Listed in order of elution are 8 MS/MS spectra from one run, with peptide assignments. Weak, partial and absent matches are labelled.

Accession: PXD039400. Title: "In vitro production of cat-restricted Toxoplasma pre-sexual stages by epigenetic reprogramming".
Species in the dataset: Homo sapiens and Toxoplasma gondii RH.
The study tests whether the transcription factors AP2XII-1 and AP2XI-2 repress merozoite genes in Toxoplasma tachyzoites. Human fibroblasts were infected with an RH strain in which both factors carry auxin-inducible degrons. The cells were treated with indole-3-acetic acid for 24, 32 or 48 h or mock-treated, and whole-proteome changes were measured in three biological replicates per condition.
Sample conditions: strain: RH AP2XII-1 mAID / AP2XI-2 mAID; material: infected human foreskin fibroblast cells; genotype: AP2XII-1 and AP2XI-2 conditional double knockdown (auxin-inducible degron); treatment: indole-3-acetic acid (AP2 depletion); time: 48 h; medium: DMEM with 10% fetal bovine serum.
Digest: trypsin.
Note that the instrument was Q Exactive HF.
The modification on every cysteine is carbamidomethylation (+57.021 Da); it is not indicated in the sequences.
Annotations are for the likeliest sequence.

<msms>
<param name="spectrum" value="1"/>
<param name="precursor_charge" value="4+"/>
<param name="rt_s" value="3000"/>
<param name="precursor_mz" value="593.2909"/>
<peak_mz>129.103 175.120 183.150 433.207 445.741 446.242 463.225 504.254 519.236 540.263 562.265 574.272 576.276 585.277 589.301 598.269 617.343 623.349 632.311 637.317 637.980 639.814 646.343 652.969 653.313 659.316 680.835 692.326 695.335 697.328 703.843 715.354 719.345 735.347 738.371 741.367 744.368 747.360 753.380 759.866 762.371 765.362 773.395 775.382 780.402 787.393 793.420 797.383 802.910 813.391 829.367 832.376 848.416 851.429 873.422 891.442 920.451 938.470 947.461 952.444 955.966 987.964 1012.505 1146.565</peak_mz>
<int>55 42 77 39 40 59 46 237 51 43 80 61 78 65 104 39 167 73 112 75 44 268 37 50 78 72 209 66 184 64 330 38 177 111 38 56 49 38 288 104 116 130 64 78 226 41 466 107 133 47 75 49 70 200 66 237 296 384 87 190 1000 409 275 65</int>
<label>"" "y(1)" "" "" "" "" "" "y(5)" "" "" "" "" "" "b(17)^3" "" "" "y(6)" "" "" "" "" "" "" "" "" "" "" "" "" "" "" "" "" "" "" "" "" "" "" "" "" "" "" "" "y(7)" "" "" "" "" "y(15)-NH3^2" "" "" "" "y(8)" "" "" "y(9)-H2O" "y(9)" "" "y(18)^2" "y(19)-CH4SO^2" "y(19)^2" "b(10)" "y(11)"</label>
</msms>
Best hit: GQPIAGGM[Oxidation]QRPDAHSAYLGGSQR (prob. 0.90)
Chemical formula: C98H156N34O33S
Share of listed intensity explained: 42%
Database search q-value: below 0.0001
Taxon: Toxoplasma gondii
Observed mass: 2369.134 Da

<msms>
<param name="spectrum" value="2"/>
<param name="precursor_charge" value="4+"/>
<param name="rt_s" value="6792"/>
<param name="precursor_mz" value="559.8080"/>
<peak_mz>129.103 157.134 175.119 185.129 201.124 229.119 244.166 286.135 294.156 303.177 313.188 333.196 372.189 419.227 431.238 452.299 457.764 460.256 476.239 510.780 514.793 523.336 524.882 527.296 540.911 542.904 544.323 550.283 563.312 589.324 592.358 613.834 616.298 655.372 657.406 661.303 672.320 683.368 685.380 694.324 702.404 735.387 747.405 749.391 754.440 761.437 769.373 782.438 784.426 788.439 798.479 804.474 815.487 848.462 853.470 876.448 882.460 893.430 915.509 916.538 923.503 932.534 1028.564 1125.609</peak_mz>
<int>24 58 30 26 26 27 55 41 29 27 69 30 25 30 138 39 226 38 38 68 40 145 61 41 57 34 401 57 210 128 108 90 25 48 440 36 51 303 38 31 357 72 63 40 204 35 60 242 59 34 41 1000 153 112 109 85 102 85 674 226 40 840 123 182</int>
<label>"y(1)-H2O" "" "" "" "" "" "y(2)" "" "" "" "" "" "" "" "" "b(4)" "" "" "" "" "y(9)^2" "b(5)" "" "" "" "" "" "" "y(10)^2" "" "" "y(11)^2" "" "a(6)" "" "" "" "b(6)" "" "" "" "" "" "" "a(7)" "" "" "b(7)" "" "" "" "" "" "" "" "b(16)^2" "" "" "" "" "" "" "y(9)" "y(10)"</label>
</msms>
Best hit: RPVVACVVETPLGEEDKLPK (prob. 0.90)
Chemical formula: C98H166N26O31S
Share of listed intensity explained: 22%
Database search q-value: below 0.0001
Observed mass: 2235.203 Da
Probable second peptide in the scan: AIQFILQQR (2+, m/z 558.83): y(1) (175.119), b(2) (185.129), y(2) (303.177), b(3) (313.188), y(3) (431.238), b(4) (460.256), y(4) (544.323), y(5) (657.406), y(6) (804.474), y(7) (932.534)

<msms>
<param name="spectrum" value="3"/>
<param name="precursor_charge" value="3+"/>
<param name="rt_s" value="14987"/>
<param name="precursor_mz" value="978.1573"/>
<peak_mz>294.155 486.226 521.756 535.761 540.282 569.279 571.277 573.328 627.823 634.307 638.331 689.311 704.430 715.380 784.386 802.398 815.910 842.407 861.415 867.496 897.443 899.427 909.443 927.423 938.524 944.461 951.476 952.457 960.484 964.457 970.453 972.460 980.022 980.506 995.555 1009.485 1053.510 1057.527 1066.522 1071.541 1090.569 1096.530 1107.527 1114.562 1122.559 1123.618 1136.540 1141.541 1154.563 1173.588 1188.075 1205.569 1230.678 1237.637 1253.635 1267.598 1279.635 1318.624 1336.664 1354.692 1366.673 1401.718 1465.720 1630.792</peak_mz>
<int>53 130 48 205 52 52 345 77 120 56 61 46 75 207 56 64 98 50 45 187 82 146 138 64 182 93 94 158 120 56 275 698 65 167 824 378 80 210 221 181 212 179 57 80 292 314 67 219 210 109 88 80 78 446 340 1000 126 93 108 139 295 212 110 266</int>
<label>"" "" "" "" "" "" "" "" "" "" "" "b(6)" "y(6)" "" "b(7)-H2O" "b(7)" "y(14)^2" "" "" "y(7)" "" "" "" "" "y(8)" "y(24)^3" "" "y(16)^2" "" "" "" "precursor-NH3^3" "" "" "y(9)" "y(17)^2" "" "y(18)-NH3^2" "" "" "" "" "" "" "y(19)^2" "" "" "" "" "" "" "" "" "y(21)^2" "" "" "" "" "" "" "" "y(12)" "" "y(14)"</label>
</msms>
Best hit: TPIM[Oxidation]TELINSWNDYDKGAYTTTLLR (prob. 0.90)
Chemical formula: C130H202N32O43S
Share of listed intensity explained: 38%
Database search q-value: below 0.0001
Observed mass: 2931.450 Da

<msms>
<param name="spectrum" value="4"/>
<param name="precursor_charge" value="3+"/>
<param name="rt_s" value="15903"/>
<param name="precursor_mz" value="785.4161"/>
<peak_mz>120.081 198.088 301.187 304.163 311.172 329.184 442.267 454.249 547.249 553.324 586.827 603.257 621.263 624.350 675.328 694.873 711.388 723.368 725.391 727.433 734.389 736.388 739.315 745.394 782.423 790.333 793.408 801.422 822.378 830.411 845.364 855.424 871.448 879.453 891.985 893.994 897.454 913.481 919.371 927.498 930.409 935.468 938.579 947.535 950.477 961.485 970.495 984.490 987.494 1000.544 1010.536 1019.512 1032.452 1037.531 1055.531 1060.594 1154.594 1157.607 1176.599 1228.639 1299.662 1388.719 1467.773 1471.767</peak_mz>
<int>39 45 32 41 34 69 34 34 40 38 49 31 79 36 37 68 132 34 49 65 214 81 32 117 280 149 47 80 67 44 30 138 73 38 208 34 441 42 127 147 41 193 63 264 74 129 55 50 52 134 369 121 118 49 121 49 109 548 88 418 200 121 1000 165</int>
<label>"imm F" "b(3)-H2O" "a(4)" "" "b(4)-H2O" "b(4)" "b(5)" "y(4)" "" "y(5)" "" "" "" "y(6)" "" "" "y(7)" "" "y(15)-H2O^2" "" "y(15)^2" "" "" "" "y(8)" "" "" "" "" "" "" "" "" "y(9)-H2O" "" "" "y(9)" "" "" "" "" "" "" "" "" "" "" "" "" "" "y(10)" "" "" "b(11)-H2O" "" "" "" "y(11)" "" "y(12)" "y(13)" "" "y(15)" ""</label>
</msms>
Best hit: GSALIICTAPAAAFLDASAVAHAR (prob. 0.99)
Chemical formula: C103H168N30O31S
Share of listed intensity explained: 52%
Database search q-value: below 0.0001
Taxon: Toxoplasma gondii
Observed mass: 2353.226 Da

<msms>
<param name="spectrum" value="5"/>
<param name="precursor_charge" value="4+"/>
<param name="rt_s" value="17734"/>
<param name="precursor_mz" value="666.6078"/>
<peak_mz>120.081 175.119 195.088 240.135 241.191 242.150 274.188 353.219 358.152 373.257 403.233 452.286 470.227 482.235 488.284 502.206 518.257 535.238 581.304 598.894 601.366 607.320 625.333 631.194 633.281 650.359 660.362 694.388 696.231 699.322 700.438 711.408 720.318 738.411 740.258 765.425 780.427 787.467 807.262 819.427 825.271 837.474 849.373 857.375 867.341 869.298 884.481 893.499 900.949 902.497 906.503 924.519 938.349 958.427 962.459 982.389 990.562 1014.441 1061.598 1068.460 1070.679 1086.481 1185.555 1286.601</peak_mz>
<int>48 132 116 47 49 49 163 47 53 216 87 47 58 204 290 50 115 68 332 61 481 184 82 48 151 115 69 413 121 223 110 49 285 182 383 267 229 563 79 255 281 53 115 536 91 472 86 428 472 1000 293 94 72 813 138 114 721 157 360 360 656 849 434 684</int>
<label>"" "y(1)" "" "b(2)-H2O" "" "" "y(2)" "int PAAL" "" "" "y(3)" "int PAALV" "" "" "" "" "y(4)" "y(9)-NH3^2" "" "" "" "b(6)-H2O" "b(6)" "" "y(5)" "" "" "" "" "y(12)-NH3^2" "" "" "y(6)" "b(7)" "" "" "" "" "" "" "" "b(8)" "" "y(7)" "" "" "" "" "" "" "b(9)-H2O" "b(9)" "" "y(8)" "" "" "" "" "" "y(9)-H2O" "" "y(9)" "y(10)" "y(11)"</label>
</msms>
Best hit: EKQPAALVSLVLQTVQTHSDDEVR (prob. 0.99)
Chemical formula: C114H191N33O40
Share of listed intensity explained: 38%
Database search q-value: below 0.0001
Taxon: Toxoplasma gondii
Observed mass: 2662.402 Da

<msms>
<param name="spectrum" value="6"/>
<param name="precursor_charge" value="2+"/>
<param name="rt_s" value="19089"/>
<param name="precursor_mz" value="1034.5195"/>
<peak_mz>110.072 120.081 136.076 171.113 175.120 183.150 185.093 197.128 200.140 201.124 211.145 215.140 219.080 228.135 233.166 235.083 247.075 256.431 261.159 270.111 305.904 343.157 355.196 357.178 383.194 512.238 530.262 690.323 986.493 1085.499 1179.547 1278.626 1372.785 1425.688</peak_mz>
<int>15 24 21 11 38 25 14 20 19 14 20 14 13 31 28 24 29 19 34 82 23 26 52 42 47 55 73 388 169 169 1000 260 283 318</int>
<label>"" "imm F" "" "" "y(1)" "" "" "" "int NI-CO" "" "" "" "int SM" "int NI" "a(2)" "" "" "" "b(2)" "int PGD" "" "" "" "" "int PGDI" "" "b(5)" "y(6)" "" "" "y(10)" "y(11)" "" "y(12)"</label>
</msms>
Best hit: IFPGDIFVFNIDAPESMR (prob. 0.90)
Chemical formula: C96H142N22O27S
Share of listed intensity explained: 69%
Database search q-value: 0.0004
Taxon: Toxoplasma gondii
Observed mass: 2067.024 Da

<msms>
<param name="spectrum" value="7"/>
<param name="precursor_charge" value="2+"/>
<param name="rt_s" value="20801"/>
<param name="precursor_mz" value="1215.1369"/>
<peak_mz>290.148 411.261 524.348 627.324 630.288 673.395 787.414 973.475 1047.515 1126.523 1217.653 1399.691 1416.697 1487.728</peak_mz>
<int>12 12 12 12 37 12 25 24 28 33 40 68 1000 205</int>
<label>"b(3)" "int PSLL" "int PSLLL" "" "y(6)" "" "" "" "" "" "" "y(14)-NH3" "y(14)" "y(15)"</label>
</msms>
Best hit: AAFEPSLLLAPPFGAGLFPGADDR (prob. 0.60)
Observed mass: 2428.259 Da

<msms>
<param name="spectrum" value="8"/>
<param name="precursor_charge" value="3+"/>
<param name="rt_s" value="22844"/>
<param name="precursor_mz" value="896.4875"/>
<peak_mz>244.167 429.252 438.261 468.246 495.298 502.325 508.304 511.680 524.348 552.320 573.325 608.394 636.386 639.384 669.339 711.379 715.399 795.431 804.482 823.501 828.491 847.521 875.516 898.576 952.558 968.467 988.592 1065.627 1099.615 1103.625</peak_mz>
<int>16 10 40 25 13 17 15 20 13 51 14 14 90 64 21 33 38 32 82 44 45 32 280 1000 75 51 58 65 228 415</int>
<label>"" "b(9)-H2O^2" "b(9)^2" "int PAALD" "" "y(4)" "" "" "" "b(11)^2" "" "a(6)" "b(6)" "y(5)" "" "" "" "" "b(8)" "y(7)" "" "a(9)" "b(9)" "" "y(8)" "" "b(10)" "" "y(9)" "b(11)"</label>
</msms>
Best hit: RPPLTAPAALDVEDAAFEALHLLEK (prob. 0.90)
Chemical formula: C122H195N31O37
Share of listed intensity explained: 53%
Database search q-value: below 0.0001
Taxon: Toxoplasma gondii
Observed mass: 2686.441 Da